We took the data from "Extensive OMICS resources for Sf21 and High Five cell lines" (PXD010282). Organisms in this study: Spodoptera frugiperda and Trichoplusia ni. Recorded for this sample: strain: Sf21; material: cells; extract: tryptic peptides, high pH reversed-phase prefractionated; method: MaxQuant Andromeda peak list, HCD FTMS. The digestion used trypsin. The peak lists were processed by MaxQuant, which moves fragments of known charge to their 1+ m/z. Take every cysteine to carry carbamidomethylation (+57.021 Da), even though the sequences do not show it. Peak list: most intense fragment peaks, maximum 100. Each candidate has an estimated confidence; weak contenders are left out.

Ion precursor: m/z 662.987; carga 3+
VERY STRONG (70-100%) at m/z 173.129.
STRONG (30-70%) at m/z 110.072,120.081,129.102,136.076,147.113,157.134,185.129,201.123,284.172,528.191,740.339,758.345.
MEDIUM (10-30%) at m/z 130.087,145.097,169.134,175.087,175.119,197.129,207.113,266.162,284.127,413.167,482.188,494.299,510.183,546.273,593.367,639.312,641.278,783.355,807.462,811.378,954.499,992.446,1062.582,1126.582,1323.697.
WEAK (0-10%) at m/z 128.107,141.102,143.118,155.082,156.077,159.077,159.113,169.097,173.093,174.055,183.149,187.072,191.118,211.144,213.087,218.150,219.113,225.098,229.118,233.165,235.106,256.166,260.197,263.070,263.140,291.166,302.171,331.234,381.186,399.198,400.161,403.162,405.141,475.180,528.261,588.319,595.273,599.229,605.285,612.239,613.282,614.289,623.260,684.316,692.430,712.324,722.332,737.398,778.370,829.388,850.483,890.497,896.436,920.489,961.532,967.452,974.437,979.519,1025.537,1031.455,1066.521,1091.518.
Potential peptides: {"IAAPGEEDIVYAPDFN(deam)HK": "near certain, 99%"}
Theoretical neutral mass: 1985.9371 Da | Intensity explained: 51% | Measured neutral mass: 1985.939 Da | Stretches of unproven order: I1-A2, P4-D8, P13-D14
Fragment annotation: 110.072 immonium H | 120.081 immonium F | 129.102 y(1)-H2O | 130.087 y(1)-NH3 | 136.076 immonium Y | 147.113 y(1) | 157.134 a(2) | 185.129 b(2) | 256.166 b(3) | 266.162 y(2)-H2O | 284.127 int PGE | 284.172 y(2) | 381.186 y(3)-H2O | 399.198 y(3) | 400.161 int FN(deam)H | 413.167 int PGEE | 475.180 int PDFN(deam) | 528.191 int PGEED | 528.261 y(4)-H2O | 546.273 y(4) | 612.239 int PDFN(deam)H | 641.278 int PGEEDI | 740.339 y(6)-H2O | 758.345 y(6) | 783.355 b(8) | 811.378 y(7)-H2O | 829.388 y(7) | 896.436 b(9) | 974.437 y(8)-H2O | 992.446 y(8) | 1091.518 y(9)